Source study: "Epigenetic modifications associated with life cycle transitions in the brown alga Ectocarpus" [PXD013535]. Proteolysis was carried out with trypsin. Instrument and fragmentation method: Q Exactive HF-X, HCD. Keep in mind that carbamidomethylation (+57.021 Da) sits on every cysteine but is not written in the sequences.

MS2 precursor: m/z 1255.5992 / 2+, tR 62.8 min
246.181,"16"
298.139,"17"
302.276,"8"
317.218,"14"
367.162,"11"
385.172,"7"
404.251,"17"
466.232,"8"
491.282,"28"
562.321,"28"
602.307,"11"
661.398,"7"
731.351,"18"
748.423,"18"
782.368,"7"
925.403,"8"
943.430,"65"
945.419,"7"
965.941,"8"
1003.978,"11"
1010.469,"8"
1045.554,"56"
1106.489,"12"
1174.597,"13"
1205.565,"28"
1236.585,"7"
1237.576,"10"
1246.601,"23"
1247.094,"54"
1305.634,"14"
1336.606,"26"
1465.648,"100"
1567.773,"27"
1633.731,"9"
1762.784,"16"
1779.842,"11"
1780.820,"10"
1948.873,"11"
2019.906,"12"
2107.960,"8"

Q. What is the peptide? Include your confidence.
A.
1. NTVMREPDYVMEPAESVASSAVK (99%)

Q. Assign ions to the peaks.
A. {"246.18": "y2", "298.14": "b3-NH3", "317.22": "y3", "385.17": "internal PAES", "404.25": "y4", "491.28": "y5", "562.32": "y6", "602.31": "b5", "661.40": "y7", "731.35": "b6", "748.42": "y8", "925.40": "b16 2+", "943.43": "b8", "965.94": "b17-H2O 2+", "1010.47": "b18 2+", "1045.55": "y11", "1106.49": "b9", "1174.60": "y12", "1205.57": "b10", "1246.60": "parent-H2O 2+", "1247.09": "parent-NH3 2+", "1305.63": "y13", "1336.61": "b11", "1465.65": "b12", "1567.77": "y15", "1633.73": "b14", "1762.78": "b15", "1779.84": "y17", "1948.87": "b17", "2019.91": "b18"}

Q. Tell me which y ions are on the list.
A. y2, y3, y4, y5, y6, y7, y8, y11, y12, y13, y15 and y17.

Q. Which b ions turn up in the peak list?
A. b5, b6, b8, b9, b10, b11, b12, b14, b15, b16, b17 and b18.

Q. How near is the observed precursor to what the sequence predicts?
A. The theoretical value, m/z 1255.5987, yields a relative error of +0.4 ppm.

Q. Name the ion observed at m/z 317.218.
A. That peak, m/z 317.218, is y3: the last 3 residues (AVK), charge 1+.